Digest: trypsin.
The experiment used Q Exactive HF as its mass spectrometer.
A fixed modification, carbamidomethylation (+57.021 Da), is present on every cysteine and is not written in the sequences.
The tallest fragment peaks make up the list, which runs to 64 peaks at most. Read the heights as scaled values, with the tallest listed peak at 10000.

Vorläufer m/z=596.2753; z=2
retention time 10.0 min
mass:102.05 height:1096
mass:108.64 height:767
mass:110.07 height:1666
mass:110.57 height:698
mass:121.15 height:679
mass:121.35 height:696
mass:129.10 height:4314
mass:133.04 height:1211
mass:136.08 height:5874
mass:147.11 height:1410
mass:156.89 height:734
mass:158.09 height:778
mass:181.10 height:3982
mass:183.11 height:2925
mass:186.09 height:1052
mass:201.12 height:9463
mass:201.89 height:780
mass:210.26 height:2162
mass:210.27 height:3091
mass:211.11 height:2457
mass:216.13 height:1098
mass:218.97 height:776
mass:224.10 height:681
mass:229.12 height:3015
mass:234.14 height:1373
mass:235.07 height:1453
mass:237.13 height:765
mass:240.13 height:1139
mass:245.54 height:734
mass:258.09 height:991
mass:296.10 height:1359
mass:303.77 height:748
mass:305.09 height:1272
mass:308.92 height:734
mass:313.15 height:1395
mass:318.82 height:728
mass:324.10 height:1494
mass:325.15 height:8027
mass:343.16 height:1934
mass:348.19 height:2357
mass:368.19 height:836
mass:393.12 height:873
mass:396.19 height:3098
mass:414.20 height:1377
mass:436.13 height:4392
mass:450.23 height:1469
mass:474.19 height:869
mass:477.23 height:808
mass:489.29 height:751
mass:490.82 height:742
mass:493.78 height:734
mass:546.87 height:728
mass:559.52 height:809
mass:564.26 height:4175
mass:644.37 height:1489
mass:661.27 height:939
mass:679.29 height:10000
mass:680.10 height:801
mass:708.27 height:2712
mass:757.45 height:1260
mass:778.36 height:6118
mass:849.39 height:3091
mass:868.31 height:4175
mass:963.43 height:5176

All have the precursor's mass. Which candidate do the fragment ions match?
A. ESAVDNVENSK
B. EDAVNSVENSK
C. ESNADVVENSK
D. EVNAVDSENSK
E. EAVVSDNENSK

Chosen: D (EVNAVDSENSK). Ion matches (b and y): 4 for A, 4 for B, 4 for C, 12 for D and 4 for E.

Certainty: 0.99
Peak labels: 679.29 [y6]; 201.12 [a2]; 325.15 [b3-H2O]; 778.36 [y7]; 963.43 [y9]; 129.10 [y1-H2O]; 564.26 [y5]; 396.19 [b4-H2O]; 849.39 [y8]; 229.12 [b2]; 211.11 [b2-H2O]; 348.19 [y3]; 343.16 [b3]; 147.11 [y1]; 414.20 [b4]; 234.14 [y2]; 216.13 [y2-H2O]; 102.05 [a1]; 186.09 [int(NA)]; 661.27 [y6-H2O]; 477.23 [y4]; 158.09 [int(NA-CO)]